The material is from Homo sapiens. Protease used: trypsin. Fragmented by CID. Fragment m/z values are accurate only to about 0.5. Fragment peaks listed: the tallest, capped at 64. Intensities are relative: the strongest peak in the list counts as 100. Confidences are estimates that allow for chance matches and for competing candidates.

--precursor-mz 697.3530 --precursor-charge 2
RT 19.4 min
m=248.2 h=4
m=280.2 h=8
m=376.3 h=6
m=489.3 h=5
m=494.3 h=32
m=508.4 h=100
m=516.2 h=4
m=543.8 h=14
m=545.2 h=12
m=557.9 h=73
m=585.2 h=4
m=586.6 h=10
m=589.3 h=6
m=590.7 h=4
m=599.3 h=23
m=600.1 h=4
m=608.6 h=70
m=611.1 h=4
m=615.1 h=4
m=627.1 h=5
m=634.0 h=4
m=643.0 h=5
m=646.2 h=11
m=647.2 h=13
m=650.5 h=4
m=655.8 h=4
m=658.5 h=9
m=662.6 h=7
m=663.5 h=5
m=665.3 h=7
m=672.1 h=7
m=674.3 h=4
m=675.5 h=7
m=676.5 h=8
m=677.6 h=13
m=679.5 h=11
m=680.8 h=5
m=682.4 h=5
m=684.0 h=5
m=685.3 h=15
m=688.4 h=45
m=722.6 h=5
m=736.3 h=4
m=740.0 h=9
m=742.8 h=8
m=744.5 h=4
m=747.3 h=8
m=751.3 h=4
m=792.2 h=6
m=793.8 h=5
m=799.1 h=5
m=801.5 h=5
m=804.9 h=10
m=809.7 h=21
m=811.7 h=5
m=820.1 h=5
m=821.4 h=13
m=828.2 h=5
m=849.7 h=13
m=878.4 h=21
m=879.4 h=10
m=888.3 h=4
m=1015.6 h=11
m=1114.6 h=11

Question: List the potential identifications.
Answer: (tmt)-TVDIYGHVTC(cam) (0.99)

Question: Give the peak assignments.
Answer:
m/z 280.2: y2
m/z 508.4: b7^2
m/z 516.2: y4
m/z 545.2: b3
m/z 557.9: b8^2
m/z 608.6: b9^2
m/z 658.5: b4
m/z 688.4: p-18^2
m/z 736.3: y6
m/z 821.4: b5
m/z 878.4: b6
m/z 879.4: b6 isotope
m/z 1015.6: b7
m/z 1114.6: b8

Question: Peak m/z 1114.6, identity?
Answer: The peak at m/z 1114.6 is assigned to b8, which represents the first 8 residues (TVDIYGHV), charge 1+.

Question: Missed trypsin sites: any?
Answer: No missed cleavages.

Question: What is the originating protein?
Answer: Receptor-type tyrosine-protein phosphatase F (PTPRF, P10586), residues 1573 to 1582.

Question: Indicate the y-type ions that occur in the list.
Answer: y2, y4 and y6.